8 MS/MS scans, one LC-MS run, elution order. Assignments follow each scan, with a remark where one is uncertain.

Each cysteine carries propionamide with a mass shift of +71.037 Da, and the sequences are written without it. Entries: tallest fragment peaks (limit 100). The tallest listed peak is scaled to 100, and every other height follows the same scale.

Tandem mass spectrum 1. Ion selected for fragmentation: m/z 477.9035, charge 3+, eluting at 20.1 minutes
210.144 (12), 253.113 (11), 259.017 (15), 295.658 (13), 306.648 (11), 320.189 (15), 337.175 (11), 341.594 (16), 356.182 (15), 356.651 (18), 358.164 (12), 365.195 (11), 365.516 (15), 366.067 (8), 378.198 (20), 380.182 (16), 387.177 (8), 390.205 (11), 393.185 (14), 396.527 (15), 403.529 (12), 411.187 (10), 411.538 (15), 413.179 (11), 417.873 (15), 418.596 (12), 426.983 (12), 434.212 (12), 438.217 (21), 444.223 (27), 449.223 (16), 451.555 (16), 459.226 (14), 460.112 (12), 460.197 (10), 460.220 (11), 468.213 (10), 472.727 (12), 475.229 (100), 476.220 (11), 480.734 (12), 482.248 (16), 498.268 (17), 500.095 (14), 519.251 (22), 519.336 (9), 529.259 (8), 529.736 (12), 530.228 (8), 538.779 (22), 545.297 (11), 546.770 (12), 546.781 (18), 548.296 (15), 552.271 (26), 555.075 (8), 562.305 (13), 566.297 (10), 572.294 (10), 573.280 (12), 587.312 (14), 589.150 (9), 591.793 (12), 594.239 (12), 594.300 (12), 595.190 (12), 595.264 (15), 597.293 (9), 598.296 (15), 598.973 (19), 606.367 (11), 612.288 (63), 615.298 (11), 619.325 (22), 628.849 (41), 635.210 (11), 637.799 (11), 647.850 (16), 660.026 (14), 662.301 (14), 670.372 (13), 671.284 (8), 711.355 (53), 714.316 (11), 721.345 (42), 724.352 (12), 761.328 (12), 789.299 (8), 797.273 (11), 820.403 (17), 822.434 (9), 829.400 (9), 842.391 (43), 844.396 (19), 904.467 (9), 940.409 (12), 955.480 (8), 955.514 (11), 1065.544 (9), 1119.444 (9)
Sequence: TTHHLMVHGNER
Estimated confidence: almost certain, 99%
Lower-ranked matches: none in contention
Modifications: none | Share of listed intensity explained: 29% | Cleavages seen: 8 of 11 | Taxon: Homo sapiens | Measured neutral mass: 1430.689 Da
Assignments: 475.229 y4 | 612.288 y5 | 306.648 y5²⁺ | 711.355 y6 | 356.182 y6²⁺ | 842.391 y7 | 955.480 y8 | 546.770 y9²⁺ | 615.298 y10²⁺ | 444.223 y11³⁺ | 295.658 b5²⁺ | 721.345 b6 | 820.403 b7 | 595.264 y5-NH3 | 572.294 b5-H2O | 519.251 internal-HHLM

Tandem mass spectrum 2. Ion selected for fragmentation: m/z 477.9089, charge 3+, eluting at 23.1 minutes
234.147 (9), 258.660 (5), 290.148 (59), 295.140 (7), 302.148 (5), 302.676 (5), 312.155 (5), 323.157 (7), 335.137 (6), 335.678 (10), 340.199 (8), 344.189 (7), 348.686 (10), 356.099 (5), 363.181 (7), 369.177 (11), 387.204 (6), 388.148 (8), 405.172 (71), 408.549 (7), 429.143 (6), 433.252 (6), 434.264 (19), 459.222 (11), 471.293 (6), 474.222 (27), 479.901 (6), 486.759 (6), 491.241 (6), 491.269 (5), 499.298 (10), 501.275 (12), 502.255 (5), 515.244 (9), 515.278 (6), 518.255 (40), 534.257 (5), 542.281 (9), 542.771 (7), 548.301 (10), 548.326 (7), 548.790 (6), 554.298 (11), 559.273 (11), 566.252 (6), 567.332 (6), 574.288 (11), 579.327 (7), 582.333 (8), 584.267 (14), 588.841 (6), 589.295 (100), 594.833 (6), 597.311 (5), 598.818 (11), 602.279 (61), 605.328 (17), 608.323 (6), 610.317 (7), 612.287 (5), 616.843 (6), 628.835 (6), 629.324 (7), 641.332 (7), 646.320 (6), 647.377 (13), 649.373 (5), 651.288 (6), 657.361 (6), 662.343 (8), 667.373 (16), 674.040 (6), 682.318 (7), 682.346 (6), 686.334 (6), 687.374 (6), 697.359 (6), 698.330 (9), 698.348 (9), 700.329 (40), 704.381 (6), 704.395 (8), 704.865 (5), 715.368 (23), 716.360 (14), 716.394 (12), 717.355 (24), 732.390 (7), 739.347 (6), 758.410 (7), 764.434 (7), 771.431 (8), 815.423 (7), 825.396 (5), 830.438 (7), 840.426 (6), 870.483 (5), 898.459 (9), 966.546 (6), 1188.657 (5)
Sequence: SEKEQLQALN[Deamidated]DR
Estimated confidence: almost certain, 99%
Lower-ranked matches: none in contention
Modifications: deamidation on N10 | Share of listed intensity explained: 47% | Cleavages seen: 8 of 11 | Taxon: Homo sapiens | Measured neutral mass: 1430.705 Da
Assignments: 290.148 y2 | 405.172 y3 | 518.255 y4 | 589.295 y5 | 717.355 y6 | 830.438 y7 | 608.323 y10²⁺ | 474.222 b4 | 602.279 b5 | 715.368 b6 | 388.148 y3-NH3 | 700.329 y6-NH3 | 584.267 b5-H2O | 697.359 b6-H2O | 698.330 b6-NH3 | 574.288 a5 | 687.374 a6 | 716.360 parent²⁺ | 515.244 internal-EKEQ

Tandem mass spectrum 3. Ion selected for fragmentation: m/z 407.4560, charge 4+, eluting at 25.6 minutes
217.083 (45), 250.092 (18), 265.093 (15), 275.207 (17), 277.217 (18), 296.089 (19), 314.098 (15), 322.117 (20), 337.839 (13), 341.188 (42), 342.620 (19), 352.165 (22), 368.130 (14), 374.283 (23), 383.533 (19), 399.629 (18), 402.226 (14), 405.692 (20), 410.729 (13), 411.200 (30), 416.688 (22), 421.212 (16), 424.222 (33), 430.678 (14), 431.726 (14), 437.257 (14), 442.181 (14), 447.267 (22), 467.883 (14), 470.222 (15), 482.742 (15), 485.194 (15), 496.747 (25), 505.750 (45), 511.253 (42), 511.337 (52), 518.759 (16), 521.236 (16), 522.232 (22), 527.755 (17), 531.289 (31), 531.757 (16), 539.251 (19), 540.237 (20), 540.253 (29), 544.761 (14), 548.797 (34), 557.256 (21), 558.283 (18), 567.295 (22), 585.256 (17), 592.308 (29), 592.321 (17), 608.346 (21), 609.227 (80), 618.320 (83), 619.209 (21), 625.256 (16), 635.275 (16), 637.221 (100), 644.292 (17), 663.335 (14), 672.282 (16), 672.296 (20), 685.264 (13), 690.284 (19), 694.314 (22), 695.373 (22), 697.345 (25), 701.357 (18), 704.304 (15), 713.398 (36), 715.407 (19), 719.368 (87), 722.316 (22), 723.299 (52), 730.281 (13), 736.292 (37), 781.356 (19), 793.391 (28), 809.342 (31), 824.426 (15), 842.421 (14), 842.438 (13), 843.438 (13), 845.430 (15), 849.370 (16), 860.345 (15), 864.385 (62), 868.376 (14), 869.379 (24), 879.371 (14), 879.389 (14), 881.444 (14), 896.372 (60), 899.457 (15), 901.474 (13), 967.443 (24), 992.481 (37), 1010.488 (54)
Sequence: unknown
Measured neutral mass: 1625.795 Da

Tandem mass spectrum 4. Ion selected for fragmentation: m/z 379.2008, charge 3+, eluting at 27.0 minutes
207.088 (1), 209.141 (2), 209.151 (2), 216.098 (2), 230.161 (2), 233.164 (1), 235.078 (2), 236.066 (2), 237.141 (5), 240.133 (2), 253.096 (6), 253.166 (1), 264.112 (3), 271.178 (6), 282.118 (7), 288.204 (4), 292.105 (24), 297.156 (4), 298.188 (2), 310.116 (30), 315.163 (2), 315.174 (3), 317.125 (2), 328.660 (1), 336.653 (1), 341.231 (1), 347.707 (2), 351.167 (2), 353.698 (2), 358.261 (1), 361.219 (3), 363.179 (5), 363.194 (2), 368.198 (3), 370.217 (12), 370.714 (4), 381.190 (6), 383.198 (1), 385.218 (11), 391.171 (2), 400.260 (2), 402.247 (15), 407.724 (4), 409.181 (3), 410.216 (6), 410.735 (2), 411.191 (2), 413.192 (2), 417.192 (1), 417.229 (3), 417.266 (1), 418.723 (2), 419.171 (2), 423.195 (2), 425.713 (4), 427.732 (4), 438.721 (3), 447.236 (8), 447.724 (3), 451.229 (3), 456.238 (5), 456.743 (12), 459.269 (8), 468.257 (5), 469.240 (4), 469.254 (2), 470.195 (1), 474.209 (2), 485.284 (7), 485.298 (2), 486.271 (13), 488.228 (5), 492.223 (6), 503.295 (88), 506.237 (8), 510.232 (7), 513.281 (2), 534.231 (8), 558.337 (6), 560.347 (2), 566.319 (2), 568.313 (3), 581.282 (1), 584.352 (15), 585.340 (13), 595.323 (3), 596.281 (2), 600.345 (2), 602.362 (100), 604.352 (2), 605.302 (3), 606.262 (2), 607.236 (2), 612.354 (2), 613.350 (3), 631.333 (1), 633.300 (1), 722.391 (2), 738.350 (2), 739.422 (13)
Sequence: [Glu->pyro-Glu]-ELGDHVTNLR
Estimated confidence: more likely than not, 70%
Lower-ranked matches: none in contention
Measured neutral mass: 1134.581 Da
Assignments: 288.204 y2 | 402.247 y3 | 503.295 y4 | 602.362 y5 | 739.422 y6 | 370.217 y6²⁺ | 427.732 y7²⁺ | 456.238 y8²⁺ | 534.231 b5 | 633.300 b6 | 271.178 y2-NH3 | 385.218 y3-NH3 | 485.284 y4-H2O | 486.271 y4-NH3 | 584.352 y5-H2O | 585.340 y5-NH3 | 722.391 y6-NH3 | 418.723 y7-H2O²⁺ | 447.236 y8-H2O²⁺ | 447.724 y8-NH3²⁺ | 506.237 a5 | 605.302 a6 | 216.098 internal-TN | 310.116 internal-GDH | 409.181 internal-GDHV

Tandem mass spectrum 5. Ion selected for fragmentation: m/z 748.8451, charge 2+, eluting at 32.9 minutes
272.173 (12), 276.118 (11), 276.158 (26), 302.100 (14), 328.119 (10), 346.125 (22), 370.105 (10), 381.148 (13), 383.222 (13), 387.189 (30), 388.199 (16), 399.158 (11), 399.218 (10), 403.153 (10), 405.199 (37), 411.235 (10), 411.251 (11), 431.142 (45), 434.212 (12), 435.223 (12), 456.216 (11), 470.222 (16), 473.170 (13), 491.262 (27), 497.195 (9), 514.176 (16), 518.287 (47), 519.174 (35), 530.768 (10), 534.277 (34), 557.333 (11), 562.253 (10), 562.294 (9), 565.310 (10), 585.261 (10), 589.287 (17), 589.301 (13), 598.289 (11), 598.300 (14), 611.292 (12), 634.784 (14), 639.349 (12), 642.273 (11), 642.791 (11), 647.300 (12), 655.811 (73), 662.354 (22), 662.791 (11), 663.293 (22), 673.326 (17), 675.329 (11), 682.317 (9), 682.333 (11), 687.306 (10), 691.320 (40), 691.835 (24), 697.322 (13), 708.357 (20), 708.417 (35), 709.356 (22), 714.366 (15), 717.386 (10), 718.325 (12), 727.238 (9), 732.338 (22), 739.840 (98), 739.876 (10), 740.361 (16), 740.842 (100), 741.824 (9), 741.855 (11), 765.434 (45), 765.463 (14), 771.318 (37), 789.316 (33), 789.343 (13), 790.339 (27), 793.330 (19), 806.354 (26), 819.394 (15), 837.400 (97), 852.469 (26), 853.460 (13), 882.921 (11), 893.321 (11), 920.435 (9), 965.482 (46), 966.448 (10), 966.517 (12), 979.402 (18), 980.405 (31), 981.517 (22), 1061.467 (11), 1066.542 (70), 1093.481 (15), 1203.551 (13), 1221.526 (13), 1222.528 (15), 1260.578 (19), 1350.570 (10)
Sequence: DADETKEW[Trp->Kynurenin]IEEK
Estimated confidence: highly likely, 90%
Lower-ranked matches: none in contention
Modifications: oxidation to kynurenine on W8 | Share of listed intensity explained: 39% | Cleavages seen: 10 of 11 | Taxon: Homo sapiens | Measured neutral mass: 1495.676 Da
Assignments: 276.158 y2 | 405.199 y3 | 518.287 y4 | 708.357 y5 | 837.400 y6 | 1066.542 y8 | 598.300 y9²⁺ | 655.811 y10²⁺ | 691.320 y11²⁺ | 302.100 b3 | 431.142 b4 | 979.402 b8 | 1221.526 b10 | 1350.570 b11 | 387.189 y3-H2O | 819.394 y6-H2O | 589.287 y9-H2O²⁺ | 647.300 y10-NH3²⁺ | 682.317 y11-H2O²⁺ | 514.176 b5-H2O | 642.273 b6-H2O | 771.318 b7-H2O | 739.840 parent-H2O²⁺ | 346.125 internal-DET | 562.253 internal-EW[Trp->Kynurenin]IE | 1222.528 b10 13C

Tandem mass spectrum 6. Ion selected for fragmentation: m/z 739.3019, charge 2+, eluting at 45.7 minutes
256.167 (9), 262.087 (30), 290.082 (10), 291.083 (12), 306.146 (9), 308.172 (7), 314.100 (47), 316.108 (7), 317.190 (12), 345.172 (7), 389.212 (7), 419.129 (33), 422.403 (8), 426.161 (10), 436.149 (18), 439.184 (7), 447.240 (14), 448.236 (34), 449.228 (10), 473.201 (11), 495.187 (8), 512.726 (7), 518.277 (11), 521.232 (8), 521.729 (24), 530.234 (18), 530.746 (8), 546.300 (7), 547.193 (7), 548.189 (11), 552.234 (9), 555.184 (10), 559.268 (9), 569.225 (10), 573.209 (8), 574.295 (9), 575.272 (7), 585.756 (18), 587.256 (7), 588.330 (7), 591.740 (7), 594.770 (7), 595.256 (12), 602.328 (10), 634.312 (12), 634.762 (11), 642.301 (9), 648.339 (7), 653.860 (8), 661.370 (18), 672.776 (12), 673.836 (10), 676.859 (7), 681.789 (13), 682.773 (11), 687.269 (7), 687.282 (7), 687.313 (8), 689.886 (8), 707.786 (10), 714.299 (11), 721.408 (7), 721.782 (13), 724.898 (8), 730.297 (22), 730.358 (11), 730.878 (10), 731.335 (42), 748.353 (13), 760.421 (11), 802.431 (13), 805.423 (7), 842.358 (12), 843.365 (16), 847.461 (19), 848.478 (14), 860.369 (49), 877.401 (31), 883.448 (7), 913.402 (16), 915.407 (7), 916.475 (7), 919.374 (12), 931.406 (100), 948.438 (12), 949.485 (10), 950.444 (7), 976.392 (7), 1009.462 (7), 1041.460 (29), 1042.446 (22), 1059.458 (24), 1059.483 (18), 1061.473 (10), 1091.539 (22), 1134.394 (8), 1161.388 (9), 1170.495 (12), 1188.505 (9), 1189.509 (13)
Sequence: unknown
Measured neutral mass: 1476.589 Da

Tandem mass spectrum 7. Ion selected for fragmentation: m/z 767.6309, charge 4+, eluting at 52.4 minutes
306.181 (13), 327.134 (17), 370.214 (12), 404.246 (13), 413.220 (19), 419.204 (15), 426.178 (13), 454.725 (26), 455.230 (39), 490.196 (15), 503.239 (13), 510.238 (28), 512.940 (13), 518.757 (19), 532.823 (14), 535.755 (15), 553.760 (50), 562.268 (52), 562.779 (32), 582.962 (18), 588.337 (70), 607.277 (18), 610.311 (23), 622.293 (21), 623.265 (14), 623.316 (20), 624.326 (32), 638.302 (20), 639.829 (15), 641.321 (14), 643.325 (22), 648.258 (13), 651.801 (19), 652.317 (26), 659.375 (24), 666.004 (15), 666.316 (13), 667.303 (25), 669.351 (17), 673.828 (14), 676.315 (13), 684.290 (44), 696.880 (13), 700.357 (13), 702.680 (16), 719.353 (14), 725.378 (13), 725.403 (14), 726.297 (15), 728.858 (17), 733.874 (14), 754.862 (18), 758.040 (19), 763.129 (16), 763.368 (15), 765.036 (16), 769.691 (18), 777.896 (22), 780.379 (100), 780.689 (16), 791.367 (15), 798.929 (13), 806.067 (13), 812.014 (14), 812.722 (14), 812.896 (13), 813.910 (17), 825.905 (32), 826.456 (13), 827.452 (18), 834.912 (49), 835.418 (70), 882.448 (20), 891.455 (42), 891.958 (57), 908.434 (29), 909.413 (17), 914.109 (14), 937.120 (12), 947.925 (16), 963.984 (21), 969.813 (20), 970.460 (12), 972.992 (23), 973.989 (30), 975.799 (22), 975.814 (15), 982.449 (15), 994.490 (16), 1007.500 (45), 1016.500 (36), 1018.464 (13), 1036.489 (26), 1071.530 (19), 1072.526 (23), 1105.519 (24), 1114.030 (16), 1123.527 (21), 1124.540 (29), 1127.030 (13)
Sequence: AAVSHWQQQSYLDSGIHSGATTT[Dehydrated]APSLSGK
Estimated confidence: less likely, 10%
Lower-ranked matches: AAVSHWQQQSYLDSGIHSGAT[Dehydrated]TTAPSLSGK [less likely, 10%]; AAVSHWQQQSYLDSGIHSGATT[Dehydrated]TAPSLSGK [less likely, 10%]; AAVSHWQQQSYLDSGIHS[Dehydrated]GATTTAPSLSGK [less likely, 5%]
Measured neutral mass: 3066.494 Da
Assignments for the first candidate: 404.246 y4 | 588.337 y6 | 659.375 y7 | 733.874 y16²⁺ | 834.912 y18²⁺ | 891.455 y19²⁺ | 972.992 y20²⁺ | 1016.500 y21²⁺ | 763.368 y23³⁺ | 806.067 y24³⁺ | 975.814 y28³⁺ | 652.317 b6 | 780.379 b7 | 908.434 b8 | 454.725 b8²⁺ | 1036.489 b9 | 518.757 b9²⁺ | 1123.527 b10 | 562.268 b10²⁺ | 725.378 y8-NH3 | 413.220 y9-H2O²⁺ | 639.829 y14-H2O²⁺ | 825.905 y18-H2O²⁺ | 882.448 y19-H2O²⁺ | 963.984 y20-H2O²⁺ | 1007.500 y21-H2O²⁺ | 1071.530 y22-H2O²⁺ | 510.238 b9-NH3²⁺ | 1105.519 b10-H2O | 553.760 b10-NH3²⁺ | 1018.464 b19-NH3²⁺ | 624.326 a6 | 763.129 parent-H2O⁴⁺ | 835.418 y18²⁺ 13C | 891.958 y19²⁺ 13C | 1124.540 b10 13C

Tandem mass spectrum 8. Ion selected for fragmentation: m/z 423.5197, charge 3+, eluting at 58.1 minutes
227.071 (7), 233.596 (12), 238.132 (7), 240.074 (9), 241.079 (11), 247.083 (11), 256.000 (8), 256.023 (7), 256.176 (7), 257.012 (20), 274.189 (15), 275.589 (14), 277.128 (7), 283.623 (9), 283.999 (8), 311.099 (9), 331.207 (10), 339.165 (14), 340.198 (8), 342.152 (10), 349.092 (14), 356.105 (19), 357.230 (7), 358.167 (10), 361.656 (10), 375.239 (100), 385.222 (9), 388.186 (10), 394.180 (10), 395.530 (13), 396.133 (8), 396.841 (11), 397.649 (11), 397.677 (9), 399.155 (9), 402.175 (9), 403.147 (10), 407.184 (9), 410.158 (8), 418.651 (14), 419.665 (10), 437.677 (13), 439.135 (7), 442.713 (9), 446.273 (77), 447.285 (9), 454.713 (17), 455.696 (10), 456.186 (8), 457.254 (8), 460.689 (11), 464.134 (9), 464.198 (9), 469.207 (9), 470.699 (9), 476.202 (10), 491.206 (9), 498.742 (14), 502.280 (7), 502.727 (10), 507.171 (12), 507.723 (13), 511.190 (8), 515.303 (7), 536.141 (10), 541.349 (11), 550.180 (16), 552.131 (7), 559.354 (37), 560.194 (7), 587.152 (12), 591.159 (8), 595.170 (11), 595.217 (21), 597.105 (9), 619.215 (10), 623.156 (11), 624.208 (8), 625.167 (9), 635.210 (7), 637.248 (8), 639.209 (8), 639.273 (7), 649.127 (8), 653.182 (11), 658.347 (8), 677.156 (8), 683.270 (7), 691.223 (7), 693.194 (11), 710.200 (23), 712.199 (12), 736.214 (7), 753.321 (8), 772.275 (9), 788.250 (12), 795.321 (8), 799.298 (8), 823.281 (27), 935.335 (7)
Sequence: DNLAQDLATVR, carrying an iron(III) ion in place of three protons (+52.911 Da) at an undetermined site
Estimated confidence: highly likely, 90%
Lower-ranked matches: none in contention
Taxon: Homo sapiens | Measured neutral mass: 1267.537 Da
Assignments: 274.189 y2 | 375.239 y3 | 446.273 y4 | 559.354 y5 | 595.170 b5 | 710.200 b6 | 823.281 b7 | 256.176 y2-H2O | 357.230 y3-H2O | 541.349 y5-H2O

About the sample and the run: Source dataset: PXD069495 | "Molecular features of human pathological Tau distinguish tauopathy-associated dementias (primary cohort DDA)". Sample: Homo sapiens. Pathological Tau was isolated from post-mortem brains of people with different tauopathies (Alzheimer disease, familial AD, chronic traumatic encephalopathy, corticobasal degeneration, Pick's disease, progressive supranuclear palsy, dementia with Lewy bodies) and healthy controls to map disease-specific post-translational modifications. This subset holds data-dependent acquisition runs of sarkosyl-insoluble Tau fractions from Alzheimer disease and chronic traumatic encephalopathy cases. Sample conditions: material: cerebral cortex; clinical group: Alzheimer disease; extract: sarkosyl-insoluble fraction. Digestion was done with trypsin. The mass spectrometer used for acquisition was timsTOF Pro.